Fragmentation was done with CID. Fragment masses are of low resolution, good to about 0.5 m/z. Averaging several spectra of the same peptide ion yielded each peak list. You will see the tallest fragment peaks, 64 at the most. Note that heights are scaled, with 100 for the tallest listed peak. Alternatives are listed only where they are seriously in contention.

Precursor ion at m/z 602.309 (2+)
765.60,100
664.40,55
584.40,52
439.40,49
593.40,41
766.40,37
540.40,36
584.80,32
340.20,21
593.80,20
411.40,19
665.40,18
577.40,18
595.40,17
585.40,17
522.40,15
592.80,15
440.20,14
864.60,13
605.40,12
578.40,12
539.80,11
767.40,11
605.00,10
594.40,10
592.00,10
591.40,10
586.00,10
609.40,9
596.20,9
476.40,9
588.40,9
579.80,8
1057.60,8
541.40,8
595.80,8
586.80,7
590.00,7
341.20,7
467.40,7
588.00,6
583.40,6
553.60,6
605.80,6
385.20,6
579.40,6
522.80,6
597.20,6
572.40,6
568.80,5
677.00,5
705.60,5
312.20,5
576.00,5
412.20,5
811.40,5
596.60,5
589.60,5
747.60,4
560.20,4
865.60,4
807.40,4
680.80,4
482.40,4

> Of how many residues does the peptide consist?
11 residues in total.

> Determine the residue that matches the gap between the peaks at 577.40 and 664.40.
Gap 87.00: serine (S), residue mass 87.03.

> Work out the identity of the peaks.
312.20 = a3; 340.20 = b3; 411.40 = a4; 439.40 = b4; 440.20 = b4 M+1; 476.40 = y4; 482.40 = y9^2; 522.40 = b5-H2O; 540.40 = b5; 541.40 = b5 M+1; 577.40 = y5; 593.40 = prec-H2O^2; 609.40 = b6-H2O; 664.40 = y6; 665.40 = y6 M+1; 765.60 = y7; 766.40 = y7 M+1; 811.40 = b8-H2O; 864.60 = y8; 865.60 = y8 M+1; 1057.60 = b10

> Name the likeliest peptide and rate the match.
  Q[-17.0265]EVVTSTTDLK (confidence 0.99)

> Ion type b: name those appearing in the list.
b3, b4, b5 and b10.

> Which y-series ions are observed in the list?
y4, y5, y6, y7, y8 and y9.